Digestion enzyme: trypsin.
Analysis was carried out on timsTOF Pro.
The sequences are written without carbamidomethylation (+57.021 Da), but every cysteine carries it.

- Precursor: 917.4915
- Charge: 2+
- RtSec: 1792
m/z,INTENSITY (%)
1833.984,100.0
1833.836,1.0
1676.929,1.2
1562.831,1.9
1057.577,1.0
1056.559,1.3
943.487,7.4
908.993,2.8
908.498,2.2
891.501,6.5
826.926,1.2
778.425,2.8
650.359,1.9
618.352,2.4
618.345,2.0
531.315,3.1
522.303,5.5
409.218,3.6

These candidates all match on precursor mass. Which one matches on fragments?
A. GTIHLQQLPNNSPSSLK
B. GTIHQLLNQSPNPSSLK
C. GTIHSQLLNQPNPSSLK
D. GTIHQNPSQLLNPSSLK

The answer is A.

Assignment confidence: almost certain, 99%
Ion assignments: {"b4": 409.218, "b5": 522.303, "y5": 531.315, "y6": 618.345, "b6": 650.359, "b7": 778.425, "b8": 891.501, "precursor-H2O++": 908.498, "precursor-NH3++": 908.993, "y9": 943.487, "y10": 1056.559, "y14": 1562.831, "precursor": 1833.984}